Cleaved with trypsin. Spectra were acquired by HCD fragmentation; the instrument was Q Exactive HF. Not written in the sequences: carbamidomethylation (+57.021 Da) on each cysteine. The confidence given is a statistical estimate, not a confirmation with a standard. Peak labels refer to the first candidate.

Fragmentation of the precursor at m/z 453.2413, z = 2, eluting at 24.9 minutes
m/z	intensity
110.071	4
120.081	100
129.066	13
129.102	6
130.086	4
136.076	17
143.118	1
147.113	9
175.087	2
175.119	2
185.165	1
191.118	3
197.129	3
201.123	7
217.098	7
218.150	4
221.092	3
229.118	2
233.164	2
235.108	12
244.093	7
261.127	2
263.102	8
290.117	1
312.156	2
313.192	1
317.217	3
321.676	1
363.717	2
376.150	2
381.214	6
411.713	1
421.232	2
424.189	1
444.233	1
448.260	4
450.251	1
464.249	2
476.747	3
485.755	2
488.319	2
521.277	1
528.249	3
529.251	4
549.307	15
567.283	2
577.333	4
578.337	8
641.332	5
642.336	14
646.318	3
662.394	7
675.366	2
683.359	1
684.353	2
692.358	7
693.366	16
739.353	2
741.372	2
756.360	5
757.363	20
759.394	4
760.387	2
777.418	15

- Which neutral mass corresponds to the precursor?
  904.468 Da. Working: subtract the proton mass 1.00728 from the m/z, then multiply by 2.

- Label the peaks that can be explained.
  129.066 b2+
129.102 y1-H2O+
130.086 y1-NH3+
147.113 y1+
244.093 b3+
290.117 int. TMG
317.217 y3+
444.233 precursor-H2O++
448.260 y4+
549.307 y5+
662.394 y6+
760.387 y7-NH3+
777.418 y7+

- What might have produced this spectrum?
  GADITMGLK
Probability correct: 0.99
Other possibilities: none

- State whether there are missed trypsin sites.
  Missed cleavages: none.